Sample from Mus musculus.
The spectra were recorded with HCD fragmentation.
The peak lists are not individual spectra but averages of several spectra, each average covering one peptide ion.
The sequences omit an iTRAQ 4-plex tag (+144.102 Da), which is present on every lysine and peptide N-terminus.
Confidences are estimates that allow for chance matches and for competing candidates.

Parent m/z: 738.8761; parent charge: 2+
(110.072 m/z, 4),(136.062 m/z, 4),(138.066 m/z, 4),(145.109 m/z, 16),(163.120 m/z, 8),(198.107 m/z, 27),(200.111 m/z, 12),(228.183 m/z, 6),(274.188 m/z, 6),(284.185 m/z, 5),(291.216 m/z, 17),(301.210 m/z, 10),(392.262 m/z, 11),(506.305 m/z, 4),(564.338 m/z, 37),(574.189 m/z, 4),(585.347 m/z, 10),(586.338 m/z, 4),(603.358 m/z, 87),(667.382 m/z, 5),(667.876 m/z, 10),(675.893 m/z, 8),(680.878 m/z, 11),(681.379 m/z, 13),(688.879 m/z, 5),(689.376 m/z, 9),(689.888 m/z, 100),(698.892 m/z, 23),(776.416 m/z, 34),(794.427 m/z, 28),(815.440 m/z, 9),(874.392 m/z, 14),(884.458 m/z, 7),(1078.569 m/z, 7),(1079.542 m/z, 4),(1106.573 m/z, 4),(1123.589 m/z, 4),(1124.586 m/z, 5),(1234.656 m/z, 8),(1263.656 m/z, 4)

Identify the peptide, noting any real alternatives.
RPPS(ph)PDPNTK
Estimated probability: 99%

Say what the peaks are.
y(1)	291.216
y(2)	392.262
y(3)	506.305
y(4)	603.358
y(6)	815.440
b(1)	301.210
b(6)	874.392
y(1)-NH3	274.188
y(4)-H2O	585.347
y(7)-H3PO4	884.458
y(9)-H3PO4	1078.569
b(4)-H3PO4	564.338
b(6)-H3PO4	776.416
parent-H3PO4++	689.888
PPS(ph)PD internal	574.189
cleaved tag	145.109

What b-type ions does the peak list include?
b1 and b6.

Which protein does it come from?
Spectrin beta chain, non-erythrocytic 1 (Sptbn1, Q62261), residues 2099 to 2108.

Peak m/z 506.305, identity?
Ion y(3) is the peak at m/z 506.305: the last 3 residues (NTK), charge 1+.